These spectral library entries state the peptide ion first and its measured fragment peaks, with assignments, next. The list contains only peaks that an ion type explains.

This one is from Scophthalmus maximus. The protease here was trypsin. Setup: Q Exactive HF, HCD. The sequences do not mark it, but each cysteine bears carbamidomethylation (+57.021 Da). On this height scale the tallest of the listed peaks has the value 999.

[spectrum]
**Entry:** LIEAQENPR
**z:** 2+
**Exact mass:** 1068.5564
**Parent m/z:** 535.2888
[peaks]
(843.395, 999)[y7] (199.180, 678)[a2] (714.352, 334)[y6] (227.176, 211)[b2] (175.119, 197)[y1] (643.315, 150)[y5] (515.256, 100)[y4] (272.171, 85)[y2]
(956.481, 71)[y8] (825.387, 66)[y7-18] (386.215, 60)[y3] (356.220, 51)[b3] (369.190, 26)[y3-17] (626.291, 24)[y5-17] (255.144, 24)[y2-17]
How sure: 90%

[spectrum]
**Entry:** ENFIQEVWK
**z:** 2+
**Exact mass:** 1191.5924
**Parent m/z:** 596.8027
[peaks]
(120.081, 999)[immonium F] (689.363, 591)[y5] (233.165, 397)[FI-28 internal] (802.447, 381)[y6] (333.193, 281)[y2] (672.334, 279)[y5-17] (949.511, 263)[y7] (244.093, 255)[b2]
(226.082, 226)[b2-18] (147.113, 216)[y1] (561.302, 202)[y4] (373.149, 175)[b3-18] (129.102, 165)[y1-18] (261.159, 159)[FI internal] (130.086, 142)[y1-17] (159.091, 112)[immonium W]
(671.346, 111)[y5-18] (357.176, 108)[QEV internal] (432.263, 108)[y3] (391.158, 78)[b3] (242.148, 53)[IQ internal] (227.064, 46)[b2-17] (216.096, 46)[a2] (316.164, 41)[y2-17]
How sure: 99%

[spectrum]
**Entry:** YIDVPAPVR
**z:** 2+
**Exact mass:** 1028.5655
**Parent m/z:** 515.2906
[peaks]
(539.330, 999)[y5] (753.425, 685)[y7] (136.076, 553)[immonium Y] (249.160, 552)[a2] (392.182, 416)[b3] (638.400, 209)[y6] (277.155, 159)[b2] (175.119, 111)[y1]
(463.254, 67)[a4] (866.513, 44)[y8] (522.304, 35)[y5-17] (354.215, 34)[y3-17] (270.170, 26)[y5^2+] (371.240, 24)[y3] (491.248, 22)[b4] (169.097, 21)[PA internal]
(229.118, 18)[ID internal] (201.123, 17)[ID-28 internal]
How sure: 99%

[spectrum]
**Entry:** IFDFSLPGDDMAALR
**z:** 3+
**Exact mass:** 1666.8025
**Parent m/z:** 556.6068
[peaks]
(473.227, 999)[y9^2+] (848.396, 629)[y8] (945.442, 623)[y9] (430.278, 552)[y4] (385.135, 303)[PGDD internal] (561.320, 301)[y5] (676.341, 280)[y6] (120.081, 263)[immonium F]
(791.375, 225)[y7] (359.240, 203)[y3] (175.120, 190)[y1] (376.187, 154)[b3] (270.109, 130)[PGD internal] (592.276, 122)[b5-18] (464.223, 115)[y9-18^2+] (233.165, 115)[a2]
How sure: 99%